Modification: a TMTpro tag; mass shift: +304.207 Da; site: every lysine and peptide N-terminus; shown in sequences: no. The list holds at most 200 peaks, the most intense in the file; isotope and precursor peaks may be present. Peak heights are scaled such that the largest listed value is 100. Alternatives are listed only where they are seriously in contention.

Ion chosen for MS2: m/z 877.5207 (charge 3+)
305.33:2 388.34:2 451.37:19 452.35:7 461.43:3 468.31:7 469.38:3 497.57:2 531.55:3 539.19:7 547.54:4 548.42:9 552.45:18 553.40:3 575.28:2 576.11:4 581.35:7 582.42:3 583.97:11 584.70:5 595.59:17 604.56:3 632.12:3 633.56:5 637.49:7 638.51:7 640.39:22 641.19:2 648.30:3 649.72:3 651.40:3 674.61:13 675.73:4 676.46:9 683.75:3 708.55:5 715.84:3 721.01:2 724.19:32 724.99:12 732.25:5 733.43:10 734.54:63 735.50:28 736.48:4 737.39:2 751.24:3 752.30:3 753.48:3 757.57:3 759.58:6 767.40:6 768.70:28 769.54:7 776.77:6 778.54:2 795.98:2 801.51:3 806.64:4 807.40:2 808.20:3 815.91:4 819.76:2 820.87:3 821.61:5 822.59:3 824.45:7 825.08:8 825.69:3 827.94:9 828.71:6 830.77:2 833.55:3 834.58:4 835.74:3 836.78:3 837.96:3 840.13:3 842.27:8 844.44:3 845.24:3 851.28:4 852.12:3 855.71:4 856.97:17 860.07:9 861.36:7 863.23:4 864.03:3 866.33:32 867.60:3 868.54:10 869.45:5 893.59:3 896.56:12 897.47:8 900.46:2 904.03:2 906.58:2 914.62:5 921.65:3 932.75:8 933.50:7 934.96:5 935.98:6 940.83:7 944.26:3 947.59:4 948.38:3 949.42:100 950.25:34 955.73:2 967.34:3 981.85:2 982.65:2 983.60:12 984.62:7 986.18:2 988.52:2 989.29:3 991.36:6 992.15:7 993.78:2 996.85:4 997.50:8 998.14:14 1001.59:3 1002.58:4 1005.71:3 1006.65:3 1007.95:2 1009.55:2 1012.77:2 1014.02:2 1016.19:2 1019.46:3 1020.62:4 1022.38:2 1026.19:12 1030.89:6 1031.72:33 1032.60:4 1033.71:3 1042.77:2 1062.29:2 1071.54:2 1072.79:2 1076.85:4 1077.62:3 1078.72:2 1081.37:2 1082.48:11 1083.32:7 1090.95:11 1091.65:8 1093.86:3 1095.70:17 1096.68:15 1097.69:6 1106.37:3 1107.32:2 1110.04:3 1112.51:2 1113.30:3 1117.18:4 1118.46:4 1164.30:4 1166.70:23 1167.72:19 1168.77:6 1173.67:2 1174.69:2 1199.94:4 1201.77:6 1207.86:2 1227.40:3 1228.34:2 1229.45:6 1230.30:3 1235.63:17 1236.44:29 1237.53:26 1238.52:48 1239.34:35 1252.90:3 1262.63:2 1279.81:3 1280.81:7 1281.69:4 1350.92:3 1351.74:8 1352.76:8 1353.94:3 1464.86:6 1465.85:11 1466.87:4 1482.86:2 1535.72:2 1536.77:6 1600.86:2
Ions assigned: y1 = 451.37, y2 = 637.49, y3 = 734.54, y4 = 1166.70, y4++ = 583.97, y5 = 1279.81, y6 = 1350.92, y13++ = 1082.48, b1 = 468.31, b2 = 581.35, b4 = 896.56, b5 = 983.60, b8 = 1280.81, b9 = 1351.74, b9++ = 676.46, b10 = 1464.86, b11++ = 949.42, b13++ = 1090.95, b10-H2O++ = 724.19, y10++ or a4 = 868.54, y1 isotope = 452.35, b1 isotope = 469.38, b2 isotope = 582.42, y3 isotope = 735.50, b4 isotope = 897.47, b5 isotope = 984.62, b8 isotope = 1281.69, b9 isotope = 1352.76
Sequence: YLWESPSLAIKPWK, 0.99
Mods: only the fixed ones | Elemental formula: C109[13C]21H199N21[15N]6O29 | Calculated monoisotopic mass: 2629.5454 Da | Error: -1.9 ppm | Share of listed intensity explained: 29% | Cleavages seen: 10 of 13 | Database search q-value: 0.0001 | Source protein: Elongator complex protein 1 (ELP1, O95163) | Residues: 581-594 | Protein's organism: Homo sapiens | Observed mass: 2629.540 Da

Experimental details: Organism(s): Homo sapiens. Sample details: strain: HEK293T; material: cultured cells; extract: AHA-labelled newly synthesized proteins, streptavidin enrichment. The proteins underwent trypsin digestion. Instrument = Orbitrap Fusion Lumos; fragmentation = CID. Low-resolution MS/MS; allow 0.5 m/z on fragment masses.